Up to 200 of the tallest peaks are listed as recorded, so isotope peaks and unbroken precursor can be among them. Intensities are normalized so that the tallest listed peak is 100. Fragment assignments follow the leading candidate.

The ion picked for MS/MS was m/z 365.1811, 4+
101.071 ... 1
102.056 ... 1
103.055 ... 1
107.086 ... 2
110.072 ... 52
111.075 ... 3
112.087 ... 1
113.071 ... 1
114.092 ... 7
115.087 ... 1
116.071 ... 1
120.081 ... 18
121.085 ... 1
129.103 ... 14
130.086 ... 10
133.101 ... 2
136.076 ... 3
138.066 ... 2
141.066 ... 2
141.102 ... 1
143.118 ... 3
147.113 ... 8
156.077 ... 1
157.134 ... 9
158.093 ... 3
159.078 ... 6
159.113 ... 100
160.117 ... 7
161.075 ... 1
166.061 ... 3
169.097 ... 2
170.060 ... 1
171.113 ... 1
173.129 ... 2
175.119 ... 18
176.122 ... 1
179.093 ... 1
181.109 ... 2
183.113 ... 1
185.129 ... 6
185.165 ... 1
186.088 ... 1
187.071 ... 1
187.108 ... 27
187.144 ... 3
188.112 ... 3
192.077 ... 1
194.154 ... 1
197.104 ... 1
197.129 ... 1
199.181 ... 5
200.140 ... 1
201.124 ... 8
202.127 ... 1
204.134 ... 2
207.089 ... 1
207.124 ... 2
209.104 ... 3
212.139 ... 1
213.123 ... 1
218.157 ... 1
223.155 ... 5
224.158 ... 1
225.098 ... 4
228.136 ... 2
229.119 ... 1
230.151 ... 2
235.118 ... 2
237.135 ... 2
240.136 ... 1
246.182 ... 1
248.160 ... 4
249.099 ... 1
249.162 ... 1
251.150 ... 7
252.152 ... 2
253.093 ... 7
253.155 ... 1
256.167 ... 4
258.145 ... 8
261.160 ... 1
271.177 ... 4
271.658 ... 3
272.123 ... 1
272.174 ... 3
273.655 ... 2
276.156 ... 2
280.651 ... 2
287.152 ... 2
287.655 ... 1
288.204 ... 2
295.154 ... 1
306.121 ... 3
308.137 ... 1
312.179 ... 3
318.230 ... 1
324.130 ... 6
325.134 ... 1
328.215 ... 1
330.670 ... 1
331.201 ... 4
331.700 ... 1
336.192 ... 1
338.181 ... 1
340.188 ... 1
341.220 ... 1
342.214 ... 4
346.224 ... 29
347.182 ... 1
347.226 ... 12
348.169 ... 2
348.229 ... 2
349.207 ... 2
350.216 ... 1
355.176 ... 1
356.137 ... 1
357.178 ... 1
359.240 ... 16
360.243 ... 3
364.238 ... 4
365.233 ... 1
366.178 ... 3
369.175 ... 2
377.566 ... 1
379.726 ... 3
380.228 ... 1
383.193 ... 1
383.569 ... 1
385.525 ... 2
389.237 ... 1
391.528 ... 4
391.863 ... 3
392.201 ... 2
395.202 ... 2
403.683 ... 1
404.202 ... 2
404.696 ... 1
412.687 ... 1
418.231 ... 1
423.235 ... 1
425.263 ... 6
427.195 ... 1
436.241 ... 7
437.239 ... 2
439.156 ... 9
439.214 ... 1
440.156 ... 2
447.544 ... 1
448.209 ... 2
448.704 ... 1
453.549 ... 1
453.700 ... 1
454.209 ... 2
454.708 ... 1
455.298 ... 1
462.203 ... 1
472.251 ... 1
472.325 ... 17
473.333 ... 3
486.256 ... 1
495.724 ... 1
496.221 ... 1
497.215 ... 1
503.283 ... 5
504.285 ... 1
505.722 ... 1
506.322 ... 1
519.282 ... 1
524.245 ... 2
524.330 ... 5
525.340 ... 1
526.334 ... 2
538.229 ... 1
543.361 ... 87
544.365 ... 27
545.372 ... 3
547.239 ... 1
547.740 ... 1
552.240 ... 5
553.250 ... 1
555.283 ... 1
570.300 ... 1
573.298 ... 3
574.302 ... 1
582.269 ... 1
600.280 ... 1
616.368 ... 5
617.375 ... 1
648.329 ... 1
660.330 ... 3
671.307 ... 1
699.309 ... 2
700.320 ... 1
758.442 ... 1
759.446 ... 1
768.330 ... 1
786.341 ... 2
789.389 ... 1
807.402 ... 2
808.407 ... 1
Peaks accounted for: 147.113 y1; 248.160 y2; 349.207 y3; 436.241 y4; 573.298 y5; 287.152 y5 2+; 660.330 y6; 330.670 y6 2+; 807.402 y7; 404.202 y7 2+; 391.528 y10 3+; 453.549 y12 3+; 538.229 b5; 129.103 y1-H2O; 130.086 y1-NH3; 230.151 y2-H2O; 116.071 y2-NH3 2+; 331.201 y3-H2O; 418.231 y4-H2O; 555.283 y5-H2O; 789.389 y7-H2O; 395.202 y7-H2O 2+; 671.307 y12-NH3 2+; 187.108 a2; 258.145 a3; 324.130 internal DAH; 366.178 internal HDI; 427.195 internal HSTT; 439.156 internal DAHD; 110.072 imm(H); 120.081 imm(F); 111.075 imm(H) isotope; 121.085 imm(F) isotope; 188.112 a2 isotope; 249.162 y2 isotope; 287.655 y5 2+ isotope; 325.134 internal DAH isotope; 391.863 y10 3+ isotope; 392.201 y10 3+ 2nd isotope; 440.156 internal DAHD isotope; 574.302 y5 isotope; 808.407 y7 isotope
Sequences that fit: {"VDAHDIFSHSTTK": "99%"}
Formula: C63H96N18O22; Monoisotopic mass: 1456.6947 Da; Precursor mass error: +0.4 ppm; Explained intensity: 27%; Observed mass: 1456.695 Da

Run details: The proteins had been digested by trypsin. The spectra come from Q Exactive HF, and fragmentation was by HCD.